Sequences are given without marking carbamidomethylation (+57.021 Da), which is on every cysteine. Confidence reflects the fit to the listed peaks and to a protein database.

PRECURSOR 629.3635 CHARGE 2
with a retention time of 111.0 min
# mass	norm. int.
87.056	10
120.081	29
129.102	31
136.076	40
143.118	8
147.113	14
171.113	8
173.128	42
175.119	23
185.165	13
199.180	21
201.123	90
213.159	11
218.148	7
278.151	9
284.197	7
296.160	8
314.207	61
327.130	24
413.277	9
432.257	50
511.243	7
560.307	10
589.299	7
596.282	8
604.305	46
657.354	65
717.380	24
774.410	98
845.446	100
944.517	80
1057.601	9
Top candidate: SLIVAGLGDGSIR - very strong
PTMs: none
Formula: C54H96N16O18
Error: +2.9 ppm
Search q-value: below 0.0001
Taxon: Mus musculus
Neutral mass: 1256.712 Da
Stretches of unproven order: S1-L2, G6-L7, G8-D9, G10-I12
Annotation:
- y1, 175.119
- y4, 432.257
- y6, 604.305
- y8, 774.410
- y9, 845.446
- y10, 944.517
- y11, 1057.601
- b2, 201.123
- b3, 314.207
- b4, 413.277
- a2, 173.128
- VA-CO internal, 143.118
- VA internal, 171.113
- IV-CO internal, 185.165
- IV internal, 213.159
- IVA internal, 284.197

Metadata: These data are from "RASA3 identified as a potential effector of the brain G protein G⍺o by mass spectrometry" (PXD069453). The biological material was derived from Mus musculus. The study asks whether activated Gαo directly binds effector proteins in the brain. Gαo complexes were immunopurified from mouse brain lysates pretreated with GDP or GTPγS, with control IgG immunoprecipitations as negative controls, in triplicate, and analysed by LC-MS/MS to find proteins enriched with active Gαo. Protease used: trypsin. Instrument | Q Exactive Plus.